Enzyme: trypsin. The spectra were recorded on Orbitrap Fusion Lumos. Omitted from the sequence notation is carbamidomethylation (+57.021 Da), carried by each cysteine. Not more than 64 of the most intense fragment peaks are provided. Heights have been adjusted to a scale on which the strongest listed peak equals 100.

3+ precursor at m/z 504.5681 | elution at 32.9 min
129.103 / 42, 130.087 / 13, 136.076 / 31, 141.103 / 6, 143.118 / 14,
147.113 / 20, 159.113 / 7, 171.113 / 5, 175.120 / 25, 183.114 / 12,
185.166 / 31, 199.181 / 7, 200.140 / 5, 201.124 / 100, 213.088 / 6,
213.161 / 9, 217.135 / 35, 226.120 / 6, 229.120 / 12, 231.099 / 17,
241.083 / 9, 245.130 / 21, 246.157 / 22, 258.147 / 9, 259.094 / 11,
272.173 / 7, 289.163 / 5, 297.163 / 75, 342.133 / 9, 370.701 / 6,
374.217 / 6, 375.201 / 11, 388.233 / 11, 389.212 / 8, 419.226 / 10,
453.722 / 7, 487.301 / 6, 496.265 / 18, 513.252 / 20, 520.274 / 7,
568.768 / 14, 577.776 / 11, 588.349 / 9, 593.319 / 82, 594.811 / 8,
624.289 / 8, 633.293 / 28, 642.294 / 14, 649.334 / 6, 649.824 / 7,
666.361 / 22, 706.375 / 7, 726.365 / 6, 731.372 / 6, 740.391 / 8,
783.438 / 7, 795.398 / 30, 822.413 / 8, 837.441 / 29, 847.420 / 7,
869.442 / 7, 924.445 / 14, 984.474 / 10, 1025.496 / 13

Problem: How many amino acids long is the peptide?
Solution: The peptide has 12 residues.

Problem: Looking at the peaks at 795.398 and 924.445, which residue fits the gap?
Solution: gap=129.047; residue=glutamate (E); residue mass=129.043

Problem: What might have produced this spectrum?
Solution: DLEETEEYKEAR (near certain, 99%)

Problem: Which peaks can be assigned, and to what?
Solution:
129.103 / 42 [n/a], 130.087 / 13 [n/a], 136.076 / 31 [imm Y], 141.103 / 6 [n/a], 143.118 / 14 [n/a],
147.113 / 20 [n/a], 159.113 / 7 [n/a], 171.113 / 5 [n/a], 175.120 / 25 [y_1+], 183.114 / 12 [n/a],
185.166 / 31 [n/a], 199.181 / 7 [n/a], 200.140 / 5 [n/a], 201.124 / 100 [a_2+], 213.088 / 6 [n/a],
213.161 / 9 [n/a], 217.135 / 35 [n/a], 226.120 / 6 [n/a], 229.120 / 12 [b_2+], 231.099 / 17 [n/a],
241.083 / 9 [n/a], 245.130 / 21 [n/a], 246.157 / 22 [y_2+], 258.147 / 9 [n/a], 259.094 / 11 [n/a],
272.173 / 7 [n/a], 289.163 / 5 [n/a], 297.163 / 75 [n/a], 342.133 / 9 [n/a], 370.701 / 6 [n/a],
374.217 / 6 [n/a], 375.201 / 11 [y_3+], 388.233 / 11 [n/a], 389.212 / 8 [n/a], 419.226 / 10 [n/a],
453.722 / 7 [y_7-H2O++], 487.301 / 6 [n/a], 496.265 / 18 [n/a], 513.252 / 20 [y_8++], 520.274 / 7 [n/a],
568.768 / 14 [y_9-H2O++], 577.776 / 11 [y_9++], 588.349 / 9 [n/a], 593.319 / 82 [n/a], 594.811 / 8 [n/a],
624.289 / 8 [n/a], 633.293 / 28 [y_10-H2O++], 642.294 / 14 [y_10++], 649.334 / 6 [y_5-NH3+], 649.824 / 7 [n/a],
666.361 / 22 [y_5+], 706.375 / 7 [n/a], 726.365 / 6 [n/a], 731.372 / 6 [n/a], 740.391 / 8 [n/a],
783.438 / 7 [n/a], 795.398 / 30 [y_6+], 822.413 / 8 [n/a], 837.441 / 29 [n/a], 847.420 / 7 [n/a],
869.442 / 7 [n/a], 924.445 / 14 [y_7+], 984.474 / 10 [n/a], 1025.496 / 13 [y_8+]

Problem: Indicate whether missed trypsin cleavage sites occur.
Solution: 1, located after K9.

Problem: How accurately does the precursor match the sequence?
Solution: Error +2.5 ppm vs. calculated m/z 504.5669.

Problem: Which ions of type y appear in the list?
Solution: y1, y2, y3, y5, y6, y7, y8, y9 and y10.

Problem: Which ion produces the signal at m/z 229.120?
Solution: You are looking at b_2+ at m/z 229.120, which corresponds to the first 2 residues (DL), charge 1+.